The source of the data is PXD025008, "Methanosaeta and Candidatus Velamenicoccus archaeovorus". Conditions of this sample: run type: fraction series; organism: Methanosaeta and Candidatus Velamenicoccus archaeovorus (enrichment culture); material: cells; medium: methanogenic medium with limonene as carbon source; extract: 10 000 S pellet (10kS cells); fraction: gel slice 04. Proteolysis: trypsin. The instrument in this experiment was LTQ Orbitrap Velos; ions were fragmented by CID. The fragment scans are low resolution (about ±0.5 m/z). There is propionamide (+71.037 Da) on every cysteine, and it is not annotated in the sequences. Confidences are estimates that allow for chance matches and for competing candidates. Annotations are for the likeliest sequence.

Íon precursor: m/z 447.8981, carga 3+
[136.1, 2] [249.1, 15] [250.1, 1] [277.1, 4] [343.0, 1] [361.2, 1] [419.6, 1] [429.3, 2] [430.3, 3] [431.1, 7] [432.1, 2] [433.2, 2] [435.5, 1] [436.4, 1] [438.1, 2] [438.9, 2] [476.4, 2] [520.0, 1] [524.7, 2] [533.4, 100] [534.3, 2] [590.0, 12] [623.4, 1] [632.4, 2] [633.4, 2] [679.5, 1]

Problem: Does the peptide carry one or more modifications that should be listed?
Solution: None to report.

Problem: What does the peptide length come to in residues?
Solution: 11 residues in total.

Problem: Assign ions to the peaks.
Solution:
a2	249.1
b2	277.1
y9^2+	533.4
y10^2+	590.0

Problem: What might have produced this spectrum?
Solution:
#1 YIGRNDFDLTK (very strong, 99%)

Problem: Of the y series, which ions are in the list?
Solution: y9 and y10.

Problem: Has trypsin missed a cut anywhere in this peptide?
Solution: Cleavage did not occur after R4; the total is 1.

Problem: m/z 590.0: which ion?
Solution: The peak at m/z 590.0 belongs to y10^2+, i.e. the last 10 residues (IGRNDFDLTK), charge 2+.

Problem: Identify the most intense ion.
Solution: The ion y9^2+ accounts for m/z 533.4: the last 9 residues (GRNDFDLTK), charge 2+.